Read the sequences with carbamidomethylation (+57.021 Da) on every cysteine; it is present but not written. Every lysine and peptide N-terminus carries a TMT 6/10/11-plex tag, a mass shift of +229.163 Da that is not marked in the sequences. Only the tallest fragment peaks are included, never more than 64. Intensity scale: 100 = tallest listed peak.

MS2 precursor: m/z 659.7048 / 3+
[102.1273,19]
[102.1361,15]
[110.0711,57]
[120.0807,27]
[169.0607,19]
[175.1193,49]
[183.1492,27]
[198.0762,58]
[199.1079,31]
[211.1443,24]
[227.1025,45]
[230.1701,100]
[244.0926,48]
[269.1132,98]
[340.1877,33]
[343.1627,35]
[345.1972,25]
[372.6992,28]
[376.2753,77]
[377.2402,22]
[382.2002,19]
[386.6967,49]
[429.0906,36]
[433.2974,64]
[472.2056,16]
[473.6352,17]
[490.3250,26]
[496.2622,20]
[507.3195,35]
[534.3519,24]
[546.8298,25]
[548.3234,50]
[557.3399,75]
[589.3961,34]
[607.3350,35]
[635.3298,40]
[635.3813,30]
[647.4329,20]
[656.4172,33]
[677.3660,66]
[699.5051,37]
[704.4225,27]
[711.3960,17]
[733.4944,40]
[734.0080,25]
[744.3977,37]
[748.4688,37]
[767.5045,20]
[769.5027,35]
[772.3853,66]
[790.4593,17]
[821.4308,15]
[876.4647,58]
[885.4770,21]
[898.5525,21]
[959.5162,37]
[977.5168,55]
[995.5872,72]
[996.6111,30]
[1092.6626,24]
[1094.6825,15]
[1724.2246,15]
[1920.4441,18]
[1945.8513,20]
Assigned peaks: 376.28 = y1, 433.30 = y2, 548.32 = y3, 677.37 = y4, 790.46 = y5, 744.40 = y12(2+), 377.24 = b1, 490.33 = b2, 589.40 = b3, 704.42 = b4, 876.46 = b6, 977.52 = b7, 959.52 = b7-H2O, 120.08 = immonium F, 230.17 = whole tag
Likeliest peptide: FIVDGDTPLIEN[+0.9840]GK (confidence 0.99)
Mass error: +2.7 ppm
Share of listed intensity explained: 30%
Backbone bonds with an ion: 11 of 13
Protein's organism: Rattus norvegicus
Precursor neutral mass: 1976.093 Da

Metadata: Taxon: Rattus norvegicus. Sample conditions: strain: INS-1E; material: cell lysate; medium: Krebs-Ringer bicarbonate HEPES buffer; multiplexed conditions: high glucose 16.7 mM and low glucose 2.5 mM at 5, 30 and 60 min. Enzyme: trypsin. Which instrument? LTQ Orbitrap Elite.